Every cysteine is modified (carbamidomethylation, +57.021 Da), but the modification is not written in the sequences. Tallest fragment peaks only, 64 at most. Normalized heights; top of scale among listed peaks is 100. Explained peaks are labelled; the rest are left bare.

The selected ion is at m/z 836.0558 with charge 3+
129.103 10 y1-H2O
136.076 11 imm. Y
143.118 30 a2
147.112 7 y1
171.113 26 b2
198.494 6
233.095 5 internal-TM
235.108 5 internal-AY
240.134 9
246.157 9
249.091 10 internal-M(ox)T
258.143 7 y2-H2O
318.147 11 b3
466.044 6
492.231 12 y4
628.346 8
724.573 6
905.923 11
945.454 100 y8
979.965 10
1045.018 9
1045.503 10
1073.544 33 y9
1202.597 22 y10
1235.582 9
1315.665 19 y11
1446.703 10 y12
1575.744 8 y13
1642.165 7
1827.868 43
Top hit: GLM(ox)TMFAYEMLEKPENLTDEK
Probability correct: 0.80
Other candidates: GLMTM(ox)FAYEMLEKPENLTDEK (0.15)
Protein's organism: Trichoplusia ni; Observed mass: 2505.146 Da

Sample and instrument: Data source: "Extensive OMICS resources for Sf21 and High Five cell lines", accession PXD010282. The study covers Spodoptera frugiperda and Trichoplusia ni. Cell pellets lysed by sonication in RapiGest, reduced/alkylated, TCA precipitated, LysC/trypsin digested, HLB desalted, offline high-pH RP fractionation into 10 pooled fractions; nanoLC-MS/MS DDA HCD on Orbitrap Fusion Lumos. Sample details: strain: High Five; material: cells; extract: tryptic peptides, high pH reversed-phase prefractionated; method: MaxQuant Andromeda peak list, HCD FTMS. Proteins were digested with trypsin. Where isotope peaks gave a fragment's charge, it was converted to its singly charged m/z.